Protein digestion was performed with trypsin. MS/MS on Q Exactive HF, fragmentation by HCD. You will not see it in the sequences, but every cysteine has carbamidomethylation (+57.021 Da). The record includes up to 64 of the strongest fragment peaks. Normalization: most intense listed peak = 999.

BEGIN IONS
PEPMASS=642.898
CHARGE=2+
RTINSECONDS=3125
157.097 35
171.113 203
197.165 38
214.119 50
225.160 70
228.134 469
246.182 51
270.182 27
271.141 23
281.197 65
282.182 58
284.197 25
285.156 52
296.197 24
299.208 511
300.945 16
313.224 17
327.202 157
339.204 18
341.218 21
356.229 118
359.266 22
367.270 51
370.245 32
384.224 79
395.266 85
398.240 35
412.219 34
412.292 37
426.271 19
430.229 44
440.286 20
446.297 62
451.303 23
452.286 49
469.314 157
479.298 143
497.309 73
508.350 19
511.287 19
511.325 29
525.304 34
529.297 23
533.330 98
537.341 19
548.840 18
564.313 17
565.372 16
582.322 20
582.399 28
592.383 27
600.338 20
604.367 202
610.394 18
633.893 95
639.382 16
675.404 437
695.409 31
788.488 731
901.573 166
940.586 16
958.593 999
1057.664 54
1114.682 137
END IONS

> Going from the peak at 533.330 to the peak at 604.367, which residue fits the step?
Delta = 71.037; match: alanine (A) (residue mass 71.037).

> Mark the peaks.
157.097 is internal GV, 171.113 is b2, 214.119 is internal GVG, 228.134 is b3, 246.182 is y2, 270.182 is internal LGV, 284.197 is internal GII, 299.208 is a4, 327.202 is b4, 356.229 is a5, 359.266 is y3, 384.224 is b5, 446.297 is y4, 469.314 is a6, 479.298 is b6-H2O, 497.309 is b6, 533.330 is y5, 548.840 is y12-H2O++, 582.399 is a7, 592.383 is b7-H2O, 604.367 is y6, 610.394 is b7, 633.893 is precursor-H2O++, 675.404 is y7, 788.488 is y8, 901.573 is y9, 940.586 is y10-H2O, 958.593 is y10, 1057.664 is y11, 1114.682 is y12

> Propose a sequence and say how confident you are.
{"GLGVGIIAASSIVK": "almost certain, 99%"}